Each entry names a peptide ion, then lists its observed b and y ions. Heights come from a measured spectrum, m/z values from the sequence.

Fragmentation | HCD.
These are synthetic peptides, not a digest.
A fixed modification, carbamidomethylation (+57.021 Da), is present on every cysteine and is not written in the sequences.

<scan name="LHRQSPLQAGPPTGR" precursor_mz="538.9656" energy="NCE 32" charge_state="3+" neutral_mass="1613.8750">
<mz>655.352 584.315 527.294 480.772 783.411 430.241 832.479 360.201 416.743 264.150 516.291 682.873 622.342 544.802 311.675 1088.596 251.150 960.537 175.119 896.495 751.403 407.251 1031.574 232.140 333.188 497.277 719.395</mz>
<ab>100 88 63 56 43 40 38 35 35 34 26 26 22 20 16 13 11 8 7 7 6 3 3 2 2 2 2</ab>
<label>"y7" "y6" "y5" "b8²⁺" "y8" "y4" "b7" "b6²⁺" "b7²⁺" "y5²⁺" "b9²⁺" "y13²⁺" "b5" "b10²⁺" "b5²⁺" "b10" "b2" "b8" "y1" "y9" "y14²⁺" "b3" "b9" "y2" "y3" "y10²⁺" "b6"</label>
</scan>

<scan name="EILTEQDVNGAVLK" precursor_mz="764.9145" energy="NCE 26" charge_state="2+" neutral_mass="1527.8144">
<mz>1173.611 943.521 1072.563 243.134 643.851 815.462 1286.695 601.367 356.218 260.197 587.309 700.435 457.266 487.324 147.113 359.265 536.785 586.308 829.394 430.302 1269.632 714.367 928.462 1170.564 472.264 1042.505 1099.527</mz>
<ab>100 72 64 63 59 48 37 28 24 18 17 17 13 12 11 11 7 6 5 4 4 3 3 3 2 2 2</ab>
<label>"y11" "y9" "y10" "b2" "y12²⁺" "y8" "y12" "y6" "b3" "y2" "y11²⁺" "y7" "b4" "y5" "y1" "y3" "y10²⁺" "b5" "b7" "y4" "b12" "b6" "b8" "b11" "y9²⁺" "b9" "b10"</label>
</scan>

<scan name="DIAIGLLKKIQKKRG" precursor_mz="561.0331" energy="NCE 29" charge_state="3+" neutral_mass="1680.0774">
<mz>726.990 634.930 691.472 300.155 229.118 549.877 606.419 493.335 413.239 488.330 616.389 729.473 429.288 857.568 365.240 470.261 985.663</mz>
<ab>100 88 42 31 25 7 7 4 3 3 3 3 2 2 1 1 1</ab>
<label>"y13²⁺" "y11²⁺" "y12²⁺" "b3" "b2" "y9²⁺" "y10²⁺" "y8²⁺" "b4" "y4" "y5" "y6" "y7²⁺" "y7" "y6²⁺" "b5" "y8"</label>
</scan>

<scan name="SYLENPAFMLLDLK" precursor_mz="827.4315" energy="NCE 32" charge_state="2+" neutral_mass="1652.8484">
<mz>1047.591 251.103 1161.634 364.187 1290.676 879.501 260.197 601.392 732.432 488.308 375.224 950.538 493.229 524.299 1403.760 147.113 607.272 581.320</mz>
<ab>100 91 32 29 22 21 19 19 18 17 13 13 11 10 10 7 3 1</ab>
<label>"y9" "b2" "y10" "b3" "y11" "y7" "y2" "y5" "y6" "y4" "y3" "y8" "b4" "y9²⁺" "y12" "y1" "b5" "y10²⁺"</label>
</scan>

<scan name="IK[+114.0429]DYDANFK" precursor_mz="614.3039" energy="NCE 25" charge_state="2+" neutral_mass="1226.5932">
<mz>872.378 557.762 356.229 479.261 757.352 1114.516 749.346 147.113 294.181 471.256 594.288 934.427 1081.495 408.224 820.384 634.320</mz>
<ab>100 75 21 20 18 15 13 10 10 10 8 8 6 4 4 3</ab>
<label>"y7" "y8²⁺" "b2" "y4" "y6" "y8" "b5" "y1" "y2" "b3" "y5" "b7" "b8" "y3" "b6" "b4"</label>
</scan>

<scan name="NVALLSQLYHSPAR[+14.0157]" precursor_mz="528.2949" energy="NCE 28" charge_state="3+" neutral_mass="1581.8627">
<mz>685.383 593.322 649.864 214.119 536.780 744.379 581.315 444.257 285.156 857.463 1072.553 357.224 398.240 985.521 189.135 291.161 493.264 734.917 429.235 1185.637</mz>
<ab>100 32 32 28 24 19 15 14 13 10 9 6 5 4 2 2 2 2 1 1</ab>
<label>"y12²⁺" "y10²⁺" "y11²⁺" "b2" "y9²⁺" "y6" "y5" "y4" "b3" "y7" "y9" "y3" "b4" "y8" "y1" "y5²⁺" "y8²⁺" "y13²⁺" "y7²⁺" "y10"</label>
</scan>

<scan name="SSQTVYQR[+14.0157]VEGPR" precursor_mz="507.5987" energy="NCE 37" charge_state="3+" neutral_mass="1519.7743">
<mz>609.833 509.775 559.309 673.862 175.119 329.193 175.071 428.243 364.214 458.236 557.304 165.100 717.378</mz>
<ab>100 73 48 38 20 20 15 13 8 8 8 7 4</ab>
<label>"y10²⁺" "y8²⁺" "y9²⁺" "y11²⁺" "y1" "y3" "b2" "y7²⁺" "y6²⁺" "y4" "y5" "y3²⁺" "y12²⁺"</label>
</scan>

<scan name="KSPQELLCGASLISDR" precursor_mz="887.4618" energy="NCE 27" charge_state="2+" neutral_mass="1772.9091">
<mz>779.898 978.467 1091.551 823.414 818.437 1204.635 175.119 1333.678 377.178 1558.789 796.456 690.378 1599.805 683.372 956.487 216.134 490.262 1645.821 570.288 603.346 761.415 1084.546 1397.746 731.372 1013.508 1461.737 290.146 1284.662</mz>
<ab>100 29 24 20 18 15 11 11 10 8 7 6 6 5 5 4 4 4 3 3 3 3 3 2 2 2 1 1</ab>
<label>"y14²⁺" "y9" "y10" "y15²⁺" "y8" "y11" "y1" "y12" "y3" "y14" "b7" "y6" "b15" "b6" "b8" "b2" "y4" "y15" "b5" "y5" "y7" "b10" "b13" "y13²⁺" "b9" "y13" "y2" "b12"</label>
</scan>

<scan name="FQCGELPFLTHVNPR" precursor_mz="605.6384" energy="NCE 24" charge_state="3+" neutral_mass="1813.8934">
<mz>770.390 276.134 690.375 540.801 1080.595 597.343 723.390 436.165 622.342 386.215 661.864 272.172 485.283 311.675 362.198 735.313 836.474 983.542 418.741 622.229 834.420</mz>
<ab>100 39 31 22 15 10 8 7 6 4 4 3 3 2 2 2 2 2 1 1 1</ab>
<label>"y13²⁺" "b2" "y12²⁺" "y9²⁺" "y9" "y10²⁺" "y6" "b3" "y5" "y3" "y11²⁺" "y2" "y4" "y5²⁺" "y6²⁺" "b6" "y7" "y8" "y7²⁺" "b5" "y14²⁺"</label>
</scan>

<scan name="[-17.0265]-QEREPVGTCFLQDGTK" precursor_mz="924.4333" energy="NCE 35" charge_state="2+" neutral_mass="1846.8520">
<mz>305.182 147.113 420.209 1543.685 722.347 1187.515 526.226 248.160 1040.447 397.183 1300.599 548.267 880.416 1428.658 1126.520 661.352 1701.754 779.368 808.420 1322.641 1600.706 241.082 968.451 623.278 440.712</mz>
<ab>100 92 51 44 39 32 30 29 28 27 26 25 19 19 16 15 14 13 9 9 7 6 6 5 4</ab>
<label>"y3" "y1" "y4" "b13" "b6" "b10" "b4" "y2" "b9" "b3" "b11" "y5" "b8" "b12" "y10" "y6" "b15" "b7" "y7" "y12" "b14" "b2" "y8" "b5" "b8²⁺"</label>
</scan>

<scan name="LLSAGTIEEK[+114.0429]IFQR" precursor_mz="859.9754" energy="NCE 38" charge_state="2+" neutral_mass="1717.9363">
<mz>1063.553 1176.637 1334.706 934.510 1492.775 805.468 227.175 450.246 175.119 1277.685 563.330 303.178 1405.743 314.207</mz>
<ab>100 53 52 51 48 40 37 36 31 27 25 16 16 15</ab>
<label>"y7" "y8" "y10" "y6" "y12" "y5" "b2" "y3" "y1" "y9" "y4" "y2" "y11" "b3"</label>
</scan>

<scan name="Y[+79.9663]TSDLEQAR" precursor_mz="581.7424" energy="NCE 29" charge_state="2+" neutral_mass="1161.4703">
<mz>818.400 731.368 616.341 503.257 345.085 374.215 246.156 919.448 175.119 547.144 432.117 460.228 660.228</mz>
<ab>100 45 40 38 24 24 12 12 11 6 5 5 1</ab>
<label>"y7" "y6" "y5" "y4" "b2" "y3" "y2" "y8" "y1" "b4" "b3" "y8²⁺" "b5"</label>
</scan>